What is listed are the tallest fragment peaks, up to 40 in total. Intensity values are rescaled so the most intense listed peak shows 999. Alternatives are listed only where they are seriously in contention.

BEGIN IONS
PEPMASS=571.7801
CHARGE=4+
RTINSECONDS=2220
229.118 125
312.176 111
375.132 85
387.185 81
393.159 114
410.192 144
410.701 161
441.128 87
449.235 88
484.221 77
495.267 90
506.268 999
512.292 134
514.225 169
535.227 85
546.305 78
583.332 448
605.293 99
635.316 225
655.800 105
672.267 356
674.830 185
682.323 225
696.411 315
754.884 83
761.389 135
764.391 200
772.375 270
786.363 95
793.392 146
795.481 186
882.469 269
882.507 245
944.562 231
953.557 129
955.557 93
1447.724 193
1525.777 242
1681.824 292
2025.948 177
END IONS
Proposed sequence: QIETMPHVMFGGLAHEPAYR (0.90)
Modified residues: none | Elemental formula: C102H154N28O28S2 | Intensity explained: 39% | Bond coverage: 6 of 19 | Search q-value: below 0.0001 | Order taken from the database: Q1-M5, P6-H7, M9-A14, P17-R20
Interpreted peaks: y4 at 506.27; y15 at 1681.82; y6 at 772.38; y5 at 635.32; b6-H2O at 682.32; y13 at 1447.72; y12^2+ at 674.83; y18-NH3 at 2025.95; b7-H2O^2+ at 410.19; internal MFGG at 393.16; b12-H2O^2+ at 655.80

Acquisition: Sample source (organism): Caulobacter vibrioides NA1000. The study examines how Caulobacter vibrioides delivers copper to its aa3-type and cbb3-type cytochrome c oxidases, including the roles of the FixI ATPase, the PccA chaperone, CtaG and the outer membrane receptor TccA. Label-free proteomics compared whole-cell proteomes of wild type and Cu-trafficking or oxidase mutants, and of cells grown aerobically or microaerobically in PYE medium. Sample details: strain: NA1000; material: whole cells. Digested with trypsin. Data were collected on timsTOF Pro.